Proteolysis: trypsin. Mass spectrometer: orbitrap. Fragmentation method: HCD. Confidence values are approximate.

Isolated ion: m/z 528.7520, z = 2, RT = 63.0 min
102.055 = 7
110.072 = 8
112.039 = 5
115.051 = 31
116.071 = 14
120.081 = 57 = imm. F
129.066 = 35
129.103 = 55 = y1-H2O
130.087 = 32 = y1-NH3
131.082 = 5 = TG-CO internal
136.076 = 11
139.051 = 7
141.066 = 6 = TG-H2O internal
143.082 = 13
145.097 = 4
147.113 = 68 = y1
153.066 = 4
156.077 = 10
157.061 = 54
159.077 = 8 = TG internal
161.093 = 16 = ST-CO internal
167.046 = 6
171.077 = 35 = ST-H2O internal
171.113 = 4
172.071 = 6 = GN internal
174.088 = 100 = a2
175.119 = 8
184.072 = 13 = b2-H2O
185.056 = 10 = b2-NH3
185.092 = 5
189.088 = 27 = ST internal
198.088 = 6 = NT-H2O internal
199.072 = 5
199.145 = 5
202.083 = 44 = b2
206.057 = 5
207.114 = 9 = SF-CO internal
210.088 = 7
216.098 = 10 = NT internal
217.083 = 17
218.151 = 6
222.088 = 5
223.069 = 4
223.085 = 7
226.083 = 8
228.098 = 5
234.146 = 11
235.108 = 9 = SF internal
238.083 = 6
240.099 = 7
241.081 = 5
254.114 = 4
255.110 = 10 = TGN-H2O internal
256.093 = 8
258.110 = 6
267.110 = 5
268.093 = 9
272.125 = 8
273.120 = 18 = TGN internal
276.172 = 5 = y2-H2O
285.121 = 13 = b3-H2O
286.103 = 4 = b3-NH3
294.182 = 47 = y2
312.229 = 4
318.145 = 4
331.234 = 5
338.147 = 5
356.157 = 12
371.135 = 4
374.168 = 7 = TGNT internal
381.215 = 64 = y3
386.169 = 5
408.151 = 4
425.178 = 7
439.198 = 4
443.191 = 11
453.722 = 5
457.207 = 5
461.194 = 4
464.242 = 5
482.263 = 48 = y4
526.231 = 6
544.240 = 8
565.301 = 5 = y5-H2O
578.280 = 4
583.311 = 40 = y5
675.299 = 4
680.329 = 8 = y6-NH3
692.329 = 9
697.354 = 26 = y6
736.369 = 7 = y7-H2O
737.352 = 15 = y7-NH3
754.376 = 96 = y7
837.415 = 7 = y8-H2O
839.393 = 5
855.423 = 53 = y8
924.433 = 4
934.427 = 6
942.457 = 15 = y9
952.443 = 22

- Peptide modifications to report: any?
  No, there is none to report.

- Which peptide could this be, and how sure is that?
  NSTGNTTSFK
Conf.: 0.99

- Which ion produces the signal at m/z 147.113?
  mz=147.113; ion=y1; description=the last residue (K), charge 1+